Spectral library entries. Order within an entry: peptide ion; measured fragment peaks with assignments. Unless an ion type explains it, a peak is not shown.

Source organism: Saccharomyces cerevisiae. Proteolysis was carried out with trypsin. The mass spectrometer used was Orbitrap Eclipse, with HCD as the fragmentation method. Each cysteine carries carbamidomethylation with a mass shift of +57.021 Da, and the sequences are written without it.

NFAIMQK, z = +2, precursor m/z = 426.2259
(234.123 100) a2
(244.107 17) b2-H2O
(245.091 13) b2-NH3
(257.160 22) y2-H2O
(258.144 40) y2-NH3
(262.118 32) b2
(275.171 31) y2
(316.166 9) internal AIM
(333.155 19) b3
(406.211 74) y3
(519.295 68) y4
(590.331 95) y5
Assignment confidence: 99%

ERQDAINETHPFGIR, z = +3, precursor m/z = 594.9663
(175.118 15) y1
(239.112 6) internal TH
(286.151 3) b2
(295.175 4) y5++
(345.223 4) y3
(363.702 10) y6++
(414.225 6) y7++
(478.729 5) b8++
(492.290 5) y4
(529.237 7) b4
(535.774 3) y9++
(551.951 8) y14+++
(588.772 8) b10-H2O++
(588.961 18) prec-H2O+++
(589.341 100) y5
(597.777 13) b10++
(600.270 15) b5
(627.827 4) y11++
(713.356 13) b6
(726.397 18) y6
(827.420 11) y14++
(956.445 21) b8
(1039.471 14) b9-H2O
(1057.487 27) b9
(1070.527 5) y9
(1194.551 6) b10
Assignment confidence: 99%

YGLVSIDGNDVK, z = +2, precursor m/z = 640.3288
(221.090 26) b2
(246.180 8) y2
(334.175 45) b3
(532.267 12) y5
(647.297 24) y6
(760.383 16) y7
(847.413 100) y8
(946.478 38) y9
(1116.592 9) y11
Assignment confidence: 99%

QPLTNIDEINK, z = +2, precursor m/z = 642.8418
(208.108 15) b2-H2O
(261.155 24) y2
(374.237 11) y3
(423.223 9) y7++
(503.280 10) y4
(537.268 10) b5-NH3
(618.309 25) y5
(633.836 100) prec-H2O++
(650.354 13) b6-NH3
(731.384 14) y6
(845.433 23) y7
(893.435 21) b8-H2O
(946.476 26) y8
(1006.517 16) b9-H2O
(1059.575 15) y9
Assignment confidence: 99%